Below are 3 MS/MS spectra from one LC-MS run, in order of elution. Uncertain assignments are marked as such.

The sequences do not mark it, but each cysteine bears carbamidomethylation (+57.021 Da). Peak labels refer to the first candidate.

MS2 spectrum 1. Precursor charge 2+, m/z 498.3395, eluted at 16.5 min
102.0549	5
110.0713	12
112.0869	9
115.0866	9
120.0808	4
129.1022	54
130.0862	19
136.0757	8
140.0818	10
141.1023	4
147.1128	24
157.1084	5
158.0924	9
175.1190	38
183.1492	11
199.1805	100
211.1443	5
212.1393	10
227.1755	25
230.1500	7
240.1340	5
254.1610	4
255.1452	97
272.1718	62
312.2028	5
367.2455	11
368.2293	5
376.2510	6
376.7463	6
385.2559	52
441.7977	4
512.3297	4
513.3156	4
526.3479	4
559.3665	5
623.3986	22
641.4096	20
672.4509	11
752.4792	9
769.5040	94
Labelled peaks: 112.0869 = R-NH3 immonium | 129.1022 = y1-H2O | 130.0862 = y1-NH3 | 147.1128 = y1 | 183.1492 = int. LP-CO | 199.1805 = a2 | 211.1443 = int. LP | 227.1755 = b2 | 367.2455 = int. PLR | 376.7463 = y6-NH3++ | 385.2559 = y6++ | 441.7977 = y7++ | 526.3479 = int. LRQK | 559.3665 = y4 | 623.3986 = int. PLRQK | 672.4509 = y5 | 752.4792 = y6-NH3 | 769.5040 = y6
Interpretation: LLPLRQKK
Confidence in the match: 95%

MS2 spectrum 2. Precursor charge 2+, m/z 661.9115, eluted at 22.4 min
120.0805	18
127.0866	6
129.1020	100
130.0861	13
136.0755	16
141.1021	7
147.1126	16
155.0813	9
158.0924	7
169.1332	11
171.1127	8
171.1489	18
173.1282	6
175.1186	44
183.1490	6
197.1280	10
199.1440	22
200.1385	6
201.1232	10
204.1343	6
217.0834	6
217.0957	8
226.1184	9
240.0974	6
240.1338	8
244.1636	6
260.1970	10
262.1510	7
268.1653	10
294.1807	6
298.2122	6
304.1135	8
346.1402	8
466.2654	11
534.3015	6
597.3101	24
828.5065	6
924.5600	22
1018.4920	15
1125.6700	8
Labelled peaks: nothing assigned
Interpretation: not identified

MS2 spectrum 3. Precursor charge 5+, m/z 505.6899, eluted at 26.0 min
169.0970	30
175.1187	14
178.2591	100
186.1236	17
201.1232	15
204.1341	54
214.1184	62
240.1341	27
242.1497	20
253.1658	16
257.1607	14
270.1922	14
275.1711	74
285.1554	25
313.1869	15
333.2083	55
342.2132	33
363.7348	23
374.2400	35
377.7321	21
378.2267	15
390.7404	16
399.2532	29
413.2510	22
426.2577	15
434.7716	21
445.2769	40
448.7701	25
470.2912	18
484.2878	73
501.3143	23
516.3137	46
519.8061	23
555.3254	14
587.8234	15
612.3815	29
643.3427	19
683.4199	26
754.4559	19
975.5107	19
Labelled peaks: nothing assigned
Interpretation: not identified

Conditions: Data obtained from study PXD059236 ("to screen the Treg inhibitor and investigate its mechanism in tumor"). Sample source (organism): Homo sapiens. The study repurposes the cardiac glycoside Lanatoside C (Lac) as an inhibitor of the FOXP3/RUNX1 complex in regulatory T cells. Lac causes proteasomal degradation of RUNX1. To find the E3 ligase responsible, HEK293T cells expressing tagged RUNX1 were treated with MG132 and Lac, and RUNX1 immunoprecipitates (with IgG control) were analysed by IP-MS in three biological replicates. 293T-RUNX1-Clu-Myc cells pretreated with MG132 (5 µM, 1 h), then Lac for 6 h; anti-RUNX1 or IgG immunoprecipitation, SDS-PAGE with silver staining, gel strips cut into 2 mm slices, in-gel digestion; Orbitrap Fusion Lumos LC-MS/MS. Recorded for this sample: strain: HEK293T expressing RUNX1-Clu-Myc; genotype: overexpression of RUNX1-Clu-Myc; treatment: MG132 then Lanatoside C; dose: MG132 5 µM; time: MG132 1 h, then Lanatoside C 6 h. Protease: trypsin. Acquisition details: instrument Orbitrap Fusion Lumos, fragmentation HCD.